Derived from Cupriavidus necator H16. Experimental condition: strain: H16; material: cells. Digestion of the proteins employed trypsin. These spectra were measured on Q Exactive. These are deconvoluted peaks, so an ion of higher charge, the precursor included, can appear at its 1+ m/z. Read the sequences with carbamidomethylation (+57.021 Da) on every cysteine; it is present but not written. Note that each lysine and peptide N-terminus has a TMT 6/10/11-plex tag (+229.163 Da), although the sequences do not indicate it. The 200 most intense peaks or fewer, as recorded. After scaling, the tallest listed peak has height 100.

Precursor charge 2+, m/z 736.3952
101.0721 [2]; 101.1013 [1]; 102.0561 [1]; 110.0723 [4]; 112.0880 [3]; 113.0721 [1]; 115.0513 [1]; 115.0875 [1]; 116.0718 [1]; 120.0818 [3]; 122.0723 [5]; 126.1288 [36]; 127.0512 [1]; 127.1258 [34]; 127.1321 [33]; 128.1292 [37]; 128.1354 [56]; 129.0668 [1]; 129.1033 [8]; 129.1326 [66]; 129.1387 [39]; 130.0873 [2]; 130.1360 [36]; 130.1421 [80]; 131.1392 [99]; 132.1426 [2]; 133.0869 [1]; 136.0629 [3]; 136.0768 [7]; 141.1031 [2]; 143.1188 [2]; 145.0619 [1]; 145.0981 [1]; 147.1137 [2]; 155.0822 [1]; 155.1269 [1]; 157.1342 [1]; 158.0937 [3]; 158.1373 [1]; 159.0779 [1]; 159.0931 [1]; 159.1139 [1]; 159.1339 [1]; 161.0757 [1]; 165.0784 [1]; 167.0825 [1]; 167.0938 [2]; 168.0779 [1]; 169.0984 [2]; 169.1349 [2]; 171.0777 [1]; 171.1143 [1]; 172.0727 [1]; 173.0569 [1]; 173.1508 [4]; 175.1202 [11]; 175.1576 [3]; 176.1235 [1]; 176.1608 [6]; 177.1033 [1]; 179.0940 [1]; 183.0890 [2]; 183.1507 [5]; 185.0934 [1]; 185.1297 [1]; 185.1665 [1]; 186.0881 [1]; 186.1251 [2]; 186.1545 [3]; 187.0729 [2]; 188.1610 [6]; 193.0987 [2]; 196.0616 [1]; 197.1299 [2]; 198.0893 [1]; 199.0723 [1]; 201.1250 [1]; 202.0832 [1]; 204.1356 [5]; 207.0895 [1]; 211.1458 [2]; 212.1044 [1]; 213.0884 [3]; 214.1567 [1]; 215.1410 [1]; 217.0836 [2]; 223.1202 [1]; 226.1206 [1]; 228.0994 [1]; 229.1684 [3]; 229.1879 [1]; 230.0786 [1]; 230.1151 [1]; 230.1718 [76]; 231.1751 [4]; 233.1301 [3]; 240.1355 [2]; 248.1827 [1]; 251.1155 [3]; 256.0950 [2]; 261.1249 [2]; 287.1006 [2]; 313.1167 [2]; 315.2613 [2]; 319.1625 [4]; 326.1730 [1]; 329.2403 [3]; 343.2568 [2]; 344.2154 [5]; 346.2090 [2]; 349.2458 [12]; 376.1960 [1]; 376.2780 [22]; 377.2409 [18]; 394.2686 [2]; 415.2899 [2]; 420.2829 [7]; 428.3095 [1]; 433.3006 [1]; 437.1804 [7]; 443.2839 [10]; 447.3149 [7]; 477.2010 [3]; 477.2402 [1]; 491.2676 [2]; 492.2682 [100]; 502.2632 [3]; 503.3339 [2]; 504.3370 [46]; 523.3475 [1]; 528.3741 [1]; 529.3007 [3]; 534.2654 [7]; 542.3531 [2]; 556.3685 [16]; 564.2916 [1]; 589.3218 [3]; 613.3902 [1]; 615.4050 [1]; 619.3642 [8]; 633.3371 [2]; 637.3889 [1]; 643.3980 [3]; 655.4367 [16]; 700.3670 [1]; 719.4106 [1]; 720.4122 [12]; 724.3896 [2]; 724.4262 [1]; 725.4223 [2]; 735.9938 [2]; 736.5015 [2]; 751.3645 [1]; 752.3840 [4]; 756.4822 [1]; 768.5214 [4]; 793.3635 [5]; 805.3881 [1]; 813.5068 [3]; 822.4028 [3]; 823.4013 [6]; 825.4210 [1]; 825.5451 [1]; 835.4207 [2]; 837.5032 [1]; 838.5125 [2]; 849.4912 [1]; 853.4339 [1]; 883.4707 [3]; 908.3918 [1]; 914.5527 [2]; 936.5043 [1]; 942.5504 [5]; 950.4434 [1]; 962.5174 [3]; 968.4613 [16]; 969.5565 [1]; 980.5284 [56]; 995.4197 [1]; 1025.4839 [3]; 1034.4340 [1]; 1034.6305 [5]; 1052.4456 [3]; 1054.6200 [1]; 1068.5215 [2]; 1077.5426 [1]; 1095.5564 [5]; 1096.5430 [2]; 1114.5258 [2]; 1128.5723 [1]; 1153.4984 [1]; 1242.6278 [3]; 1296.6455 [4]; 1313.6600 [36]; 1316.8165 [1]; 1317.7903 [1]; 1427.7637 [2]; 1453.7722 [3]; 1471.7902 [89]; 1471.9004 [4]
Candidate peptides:
* FDPYTDGAK (confidence 99%)
Elemental formula: C62[13C]8H104N12[15N]2O20; Calculated monoisotopic mass: 1470.7760 Da; Mass error: -0.1 ppm; Intensity explained: 73%; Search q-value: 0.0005; Protein: Uncharacterized protein (H16_A1359, Q0KBX4); Precursor neutral mass: 1470.776 Da; Residues the ladder does not order: none
Peak identities:
int(GA-CO) 101.0721
imm(F) 120.0818
reporter 126.1288
reporter 127.1258
reporter 127.1321
reporter 128.1292
reporter 128.1354
int(GA) 129.0668
reporter 129.1326
reporter 129.1387
reporter 130.1360
reporter 130.1421
reporter 131.1392
reporter isotope 132.1426
imm(Y) 136.0768
int(DG-CO) 145.0619
int(DG) 173.0569
int(DP-CO) 185.0934
int(TD-H2O) 199.0723
int(DP) 213.0884
int(TD) 217.0836
tag ion 230.1718
tag ion isotope 231.1751
int(PY-CO) 233.1301
int(PY) 261.1249
a1 349.2458
y1 376.2780
b1 377.2409
y2 447.3149
int(DPYT) 477.2010
b2 492.2682
y3 504.3370
b3 589.3218
y4 619.3642
y5 720.4122
a4 724.3896
b4 752.3840
b5-H2O 835.4207
b5 853.4339
y6 883.4707
b6-H2O 950.4434
y7-H2O 962.5174
b6 968.4613
y7 980.5284
b7 1025.4839
y8-H2O 1077.5426
y8 1095.5564
p 1471.7902